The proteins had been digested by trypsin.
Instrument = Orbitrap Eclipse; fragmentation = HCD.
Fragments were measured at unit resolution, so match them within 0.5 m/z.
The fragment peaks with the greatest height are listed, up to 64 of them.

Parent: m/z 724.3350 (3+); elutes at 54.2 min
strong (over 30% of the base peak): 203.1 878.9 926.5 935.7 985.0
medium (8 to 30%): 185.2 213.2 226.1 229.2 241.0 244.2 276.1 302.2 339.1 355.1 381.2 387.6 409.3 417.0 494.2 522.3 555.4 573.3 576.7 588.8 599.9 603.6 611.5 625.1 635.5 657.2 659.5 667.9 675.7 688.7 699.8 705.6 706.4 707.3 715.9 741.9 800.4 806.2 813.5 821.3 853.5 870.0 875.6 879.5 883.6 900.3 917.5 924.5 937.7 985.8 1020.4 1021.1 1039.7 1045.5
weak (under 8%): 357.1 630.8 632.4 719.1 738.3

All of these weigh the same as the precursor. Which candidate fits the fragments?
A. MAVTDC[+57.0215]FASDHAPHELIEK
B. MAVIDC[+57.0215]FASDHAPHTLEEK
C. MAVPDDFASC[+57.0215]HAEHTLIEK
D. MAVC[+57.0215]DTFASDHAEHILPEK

The peptide is MAVIDC[+57.0215]FASDHAPHTLEEK (B).

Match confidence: 0.99
Assigned peaks:
mz,ion
935.7,y16 2+
985.0,y17 2+
878.9,y15 2+
203.1,b2
926.5,y16-H2O 2+
588.8,y10 2+
302.2,b3
821.3,y14 2+
1020.4,y18 2+
853.5,y7
185.2,b2-H2O
667.9,y12 2+
276.1,y2
657.2,y17 3+
924.5,y8
738.3,y6-H2O
632.4,y11 2+